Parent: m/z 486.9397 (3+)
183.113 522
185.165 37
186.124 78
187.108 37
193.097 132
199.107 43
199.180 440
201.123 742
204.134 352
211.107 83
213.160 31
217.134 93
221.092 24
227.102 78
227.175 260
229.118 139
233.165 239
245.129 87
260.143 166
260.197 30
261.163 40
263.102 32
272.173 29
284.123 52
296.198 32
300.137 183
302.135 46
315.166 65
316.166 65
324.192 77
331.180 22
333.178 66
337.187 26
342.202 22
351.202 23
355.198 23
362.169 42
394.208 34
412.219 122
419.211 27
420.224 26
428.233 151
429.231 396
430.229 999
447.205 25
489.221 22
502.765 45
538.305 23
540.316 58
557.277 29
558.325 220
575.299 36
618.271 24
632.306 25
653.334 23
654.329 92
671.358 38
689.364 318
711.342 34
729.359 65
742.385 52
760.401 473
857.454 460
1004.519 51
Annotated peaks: 185.165 = int(VL-CO); 186.124 = y2-H2O; 187.108 = y2-NH3; 199.107 = int(PE-CO); 199.180 = int(LL-CO); 201.123 = a2; 204.134 = y2; 211.107 = b2-H2O; 213.160 = int(VL); 217.134 = int(FP-CO); 227.102 = int(PE); 227.175 = int(LL); 229.118 = b2; 245.129 = int(FP); 260.143 = int(MK); 284.123 = int(PEG); 300.137 = int(PAM); 315.166 = y3-H2O; 316.166 = int(FPA); 324.192 = b3-H2O; 331.180 = int(AMK); 333.178 = y3; 337.187 = int(KPE-H2O); 342.202 = b3; 355.198 = int(KPE); 412.219 = y4-H2O; 420.224 = y8-H2O 2+; 428.233 = int(PAMK); 429.231 = y8 2+; 430.229 = y4; 447.205 = int(FPAM); 502.765 = y9 2+; 540.316 = y5-H2O; 558.325 = y5; 654.329 = int(PAMKPE); 671.358 = y6-H2O; 689.364 = y6; 742.385 = y7-H2O; 760.401 = y7; 857.454 = y8; 1004.519 = y9
Best match: EVLLFPAMKPEGK (99%)
Mods: none
Molecular formula: C68H111N15O18S
Monoisotopic mass: 1457.7952 Da
Bond coverage: 10 of 12
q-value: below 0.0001
Source protein: Lysine--tRNA ligase (LMXM_15_0230, E9AQ24)
Location: 555-567
Species: Leishmania mexicana
Neutral mass: 1457.797 Da

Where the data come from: Origin (species): Leishmania mexicana MHOM/GT/2001/U1103. Experimental condition: strain: MHOM/GT/2001/U1103 Cas9 T7; material: flagellar skeletons (axonemes) of promastigotes; genotype: parental (Cas9 T7); extract: detergent- and salt-insoluble flagellar skeleton fraction. The proteins had been digested by trypsin. Instrument: Q Exactive, HCD.